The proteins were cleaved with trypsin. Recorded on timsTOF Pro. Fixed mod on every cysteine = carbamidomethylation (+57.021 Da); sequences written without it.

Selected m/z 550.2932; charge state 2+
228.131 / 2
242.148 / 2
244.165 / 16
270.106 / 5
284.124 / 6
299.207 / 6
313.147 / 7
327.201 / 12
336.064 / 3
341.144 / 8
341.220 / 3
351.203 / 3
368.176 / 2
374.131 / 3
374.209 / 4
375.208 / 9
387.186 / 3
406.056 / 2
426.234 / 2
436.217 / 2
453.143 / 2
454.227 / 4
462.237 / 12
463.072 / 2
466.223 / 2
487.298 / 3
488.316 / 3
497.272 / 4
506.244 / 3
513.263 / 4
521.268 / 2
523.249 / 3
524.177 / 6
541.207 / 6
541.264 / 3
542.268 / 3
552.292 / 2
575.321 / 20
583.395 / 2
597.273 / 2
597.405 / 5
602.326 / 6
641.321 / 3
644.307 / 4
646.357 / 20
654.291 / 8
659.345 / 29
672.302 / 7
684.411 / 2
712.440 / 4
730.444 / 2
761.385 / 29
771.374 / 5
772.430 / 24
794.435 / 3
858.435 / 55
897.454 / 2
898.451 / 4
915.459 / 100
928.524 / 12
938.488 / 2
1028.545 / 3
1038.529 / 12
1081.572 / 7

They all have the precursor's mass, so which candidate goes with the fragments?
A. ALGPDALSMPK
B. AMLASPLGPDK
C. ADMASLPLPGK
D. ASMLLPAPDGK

A = ALGPDALSMPK. b and y ions matched: 11 for A, 1 for B, 1 for C and 1 for D.

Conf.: 99%
Labelled peaks:
y(2)	244.165
y(3)	375.208
y(4)	462.237
y(5)	575.321
y(6)	646.357
y(7)	761.385
y(8)	858.435
y(9)	915.459
y(10)	1028.545
b(3)	242.148
b(5)	454.227
y(9)-H2O	897.454
b(5)-H2O	436.217
a(5)	426.234
int GPD	270.106
int PDA	284.124
int GPDA	341.144
int DALS	387.186